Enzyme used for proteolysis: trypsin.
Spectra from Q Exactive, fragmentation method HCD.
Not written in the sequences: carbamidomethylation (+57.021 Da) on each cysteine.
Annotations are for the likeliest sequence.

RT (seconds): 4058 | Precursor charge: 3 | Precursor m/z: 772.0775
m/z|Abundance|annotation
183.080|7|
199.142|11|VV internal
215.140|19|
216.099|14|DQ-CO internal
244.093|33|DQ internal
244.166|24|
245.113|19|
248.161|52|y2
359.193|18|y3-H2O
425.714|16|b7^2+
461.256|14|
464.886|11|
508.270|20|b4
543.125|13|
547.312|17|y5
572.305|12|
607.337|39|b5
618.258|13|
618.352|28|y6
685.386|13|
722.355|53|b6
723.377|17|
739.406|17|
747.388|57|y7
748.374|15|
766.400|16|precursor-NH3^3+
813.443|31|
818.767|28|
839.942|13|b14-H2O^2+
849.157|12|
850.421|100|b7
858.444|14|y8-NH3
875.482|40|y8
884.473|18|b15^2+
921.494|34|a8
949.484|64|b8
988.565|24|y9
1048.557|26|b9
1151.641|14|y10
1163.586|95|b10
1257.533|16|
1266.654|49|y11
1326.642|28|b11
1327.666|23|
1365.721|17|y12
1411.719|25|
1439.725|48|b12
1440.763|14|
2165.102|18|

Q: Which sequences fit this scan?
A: RFGFVDQVVDYLKEAGIETK
Match probability: 99%

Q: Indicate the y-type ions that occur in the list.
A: y2, y5, y6, y7, y8, y9, y10, y11 and y12.

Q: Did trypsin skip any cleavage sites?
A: 2 in total, after R1 and K13.

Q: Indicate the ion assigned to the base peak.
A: m/z 850.421 is due to b7, that is, the first 7 residues (RFGFVDQ), charge 1+.

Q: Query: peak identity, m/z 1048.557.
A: m/z 1048.557 represents b9, namely the first 9 residues (RFGFVDQVV), charge 1+.